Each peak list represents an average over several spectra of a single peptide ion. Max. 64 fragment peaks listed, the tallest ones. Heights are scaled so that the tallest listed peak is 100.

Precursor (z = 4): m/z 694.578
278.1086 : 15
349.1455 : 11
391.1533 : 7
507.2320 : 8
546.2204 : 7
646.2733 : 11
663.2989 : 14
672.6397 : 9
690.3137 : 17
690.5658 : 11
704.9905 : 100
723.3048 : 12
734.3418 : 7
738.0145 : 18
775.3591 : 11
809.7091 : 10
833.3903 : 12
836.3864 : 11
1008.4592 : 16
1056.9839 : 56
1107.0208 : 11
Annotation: 507.2320 = y5, 723.3048 = y7 +TD, 836.3864 = y8 +I, 1008.4592 = y17^2, 672.6397 = y17^3, 1056.9839 = y18^2 +P, 704.9905 = y18^3, 738.0145 = y19^3 +V, 809.7091 = y21^3 +SQ, 278.1086 = b2 +YN, 349.1455 = b3 +A, 663.2989 = b6 +SQV, 546.2204 = b5-H2O, 646.2733 = b6-NH3, 690.3137 = parent-NH3^4, 690.5658 = parent-NH3^4 13C
Putative peptide: YNASQVPPEWHGWLHHITDSTGDK 0.90
Modified residues: none
Theoretical neutral mass: 2774.2837 Da
Share of listed intensity explained: 87%
Cleavages seen: 8 of 23
Order taken from the database: Y1-N2, S4-Q5, P8-H16, T18-D19, S20-K24

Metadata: Sample origin: Zea mays. The experiment used CID for fragmentation.